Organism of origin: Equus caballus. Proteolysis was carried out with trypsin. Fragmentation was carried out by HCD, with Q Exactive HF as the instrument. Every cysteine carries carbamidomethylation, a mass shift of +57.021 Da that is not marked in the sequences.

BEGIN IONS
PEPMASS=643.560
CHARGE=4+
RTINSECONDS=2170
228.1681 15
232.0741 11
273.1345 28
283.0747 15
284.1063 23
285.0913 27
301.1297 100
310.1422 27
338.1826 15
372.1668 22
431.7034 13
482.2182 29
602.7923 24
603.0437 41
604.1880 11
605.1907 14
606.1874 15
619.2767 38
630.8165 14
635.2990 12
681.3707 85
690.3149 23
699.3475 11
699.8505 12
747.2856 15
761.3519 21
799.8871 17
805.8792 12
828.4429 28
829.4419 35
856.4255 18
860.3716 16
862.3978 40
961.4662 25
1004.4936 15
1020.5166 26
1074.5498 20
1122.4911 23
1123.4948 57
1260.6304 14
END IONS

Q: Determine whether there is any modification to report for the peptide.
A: No.

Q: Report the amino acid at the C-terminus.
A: R (arginine).

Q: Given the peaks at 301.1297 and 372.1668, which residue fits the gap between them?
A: The peaks are 71.0371 apart, matching alanine (A) with residue mass 71.0371.

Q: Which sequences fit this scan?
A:
* YHACGGTLLNSHWLVTAAHCFR (high)

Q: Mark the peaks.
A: 482.22 y3 +CFR, 619.28 y4 +H, 310.14 y4²⁺, 690.31 y5 +A, 761.35 y6 +A, 862.40 y7 +T, 431.70 y7²⁺, 961.47 y8 +V, 1074.55 y9 +L, 1260.63 y10 +W, 630.82 y10²⁺, 699.35 y11²⁺ +H, 799.89 y13²⁺ +NS, 856.43 y14²⁺ +L, 1020.52 y18²⁺, 602.79 y21⁴⁺ +HAC, 301.13 b2 +YH, 372.17 b3 +A, 747.29 b7, 860.37 b8 +L, 805.88 b14²⁺, 273.13 a2, 232.07 int. AC, 603.04 y21⁴⁺ M+1, 699.85 y11²⁺ M+1